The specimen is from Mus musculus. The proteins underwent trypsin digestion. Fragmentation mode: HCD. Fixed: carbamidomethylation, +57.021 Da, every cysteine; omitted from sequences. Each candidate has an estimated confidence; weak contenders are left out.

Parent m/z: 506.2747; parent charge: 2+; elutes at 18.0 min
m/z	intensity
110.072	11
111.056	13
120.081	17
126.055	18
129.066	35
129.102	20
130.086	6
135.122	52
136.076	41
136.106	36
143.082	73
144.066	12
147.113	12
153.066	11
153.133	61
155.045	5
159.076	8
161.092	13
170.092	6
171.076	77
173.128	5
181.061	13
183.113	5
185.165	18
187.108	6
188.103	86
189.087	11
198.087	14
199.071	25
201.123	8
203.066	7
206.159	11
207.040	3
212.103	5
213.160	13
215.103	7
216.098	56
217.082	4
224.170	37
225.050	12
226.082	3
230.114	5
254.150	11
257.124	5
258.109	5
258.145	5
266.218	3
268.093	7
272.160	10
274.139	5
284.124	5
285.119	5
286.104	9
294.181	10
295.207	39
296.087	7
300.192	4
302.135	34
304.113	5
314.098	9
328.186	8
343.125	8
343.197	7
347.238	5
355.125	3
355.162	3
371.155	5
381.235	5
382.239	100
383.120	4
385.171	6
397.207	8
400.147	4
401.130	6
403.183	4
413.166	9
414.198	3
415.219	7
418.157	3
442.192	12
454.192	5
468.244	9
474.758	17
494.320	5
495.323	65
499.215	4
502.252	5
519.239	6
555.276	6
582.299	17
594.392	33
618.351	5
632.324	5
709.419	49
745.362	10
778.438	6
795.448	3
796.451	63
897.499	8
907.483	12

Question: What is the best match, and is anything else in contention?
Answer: NTSDVISAAK(+6)
Match confidence: confident, 99%

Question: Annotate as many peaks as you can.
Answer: 135.122 y1-H2O | 136.106 y1-NH3 | 143.082 int. AA | 153.133 y1 | 159.076 int. SA | 161.092 int. TS-CO | 171.076 int. TS-H2O | 173.128 int. IS-CO | 183.113 int. IS-H2O | 185.165 int. VI-CO | 187.108 int. DV-CO | 188.103 a2 | 189.087 int. TS | 198.087 b2-H2O | 199.071 b2-NH3 | 201.123 int. IS | 203.066 int. SD | 206.159 y2-H2O | 212.103 int. SAA-H2O | 213.160 int. VI | 215.103 int. DV | 216.098 b2 | 224.170 y2 | 230.114 int. SAA | 254.150 int. ISA-H2O | 272.160 int. ISA | 284.124 int. SDV-H2O | 285.119 b3-H2O | 286.104 b3-NH3 | 295.207 y3 | 300.192 int. VIS | 302.135 int. SDV | 304.113 int. TSD | 328.186 int. DVI | 343.197 int. ISAA | 382.239 y4 | 400.147 b4-H2O | 401.130 b4-NH3 | 403.183 int. TSDV | 415.219 int. SDVI | 418.157 b4 | 495.323 y5 | 499.215 b5-H2O | 594.392 y6 | 709.419 y7 | 778.438 y8-H2O | 796.451 y8 | 897.499 y9

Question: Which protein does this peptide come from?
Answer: Catenin alpha-1 (Ctnna1, P26231), residues 738 to 747.